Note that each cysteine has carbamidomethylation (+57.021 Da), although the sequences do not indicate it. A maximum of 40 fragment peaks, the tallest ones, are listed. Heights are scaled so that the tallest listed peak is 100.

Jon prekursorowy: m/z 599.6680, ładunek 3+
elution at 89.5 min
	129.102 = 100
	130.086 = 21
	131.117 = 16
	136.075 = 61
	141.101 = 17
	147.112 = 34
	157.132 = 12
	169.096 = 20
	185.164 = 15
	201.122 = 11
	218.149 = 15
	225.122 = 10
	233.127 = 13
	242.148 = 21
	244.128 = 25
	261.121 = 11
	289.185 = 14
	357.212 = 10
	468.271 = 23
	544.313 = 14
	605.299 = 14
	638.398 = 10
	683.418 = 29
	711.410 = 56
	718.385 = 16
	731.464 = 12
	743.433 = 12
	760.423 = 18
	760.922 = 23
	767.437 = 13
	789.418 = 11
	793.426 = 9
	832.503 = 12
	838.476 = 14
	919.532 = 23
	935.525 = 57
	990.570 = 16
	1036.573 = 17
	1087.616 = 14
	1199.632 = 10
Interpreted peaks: 147.11 (y1 +K), 218.15 (y2 +A), 638.40 (y6), 767.44 (y7 +E), 838.48 (y8 +A), 935.53 (y9 +P), 468.27 (y9^2), 1036.57 (y10 +T), 1199.63 (y11 +Y), 242.15 (b2 +IQ), 129.10 (y1-H2O), 130.09 (y1-NH3), 201.12 (y2-NH3), 225.12 (b2-NH3), 244.13 (SGV internal), 357.21 (SGVL internal), 605.30 (PAEAVH internal), 136.08 (imm. Y)
Possible sequences:
1. IQSGVLYTPAEAVHLAK [secure]
Formula: C82H133N21O24; Precursor mass error: -0.6 ppm; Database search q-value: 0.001; Stretches of unproven order: I1-Q2, S3-L6, A12-L15
Likely co-fragmented peptide: AREALGLPASTAFRLPK, charge 3, m/z 600.02; its peaks: 711.41 (b7), 832.50 (y7), 919.53 (y8), 990.57 (y9), 1087.62 (y10)

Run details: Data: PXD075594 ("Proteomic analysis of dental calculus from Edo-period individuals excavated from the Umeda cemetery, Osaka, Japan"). Sample details: organism: Homo sapiens; material: dental calculus (archaeological). Digestion of the proteins employed trypsin. Measured on Q Exactive Plus (HCD).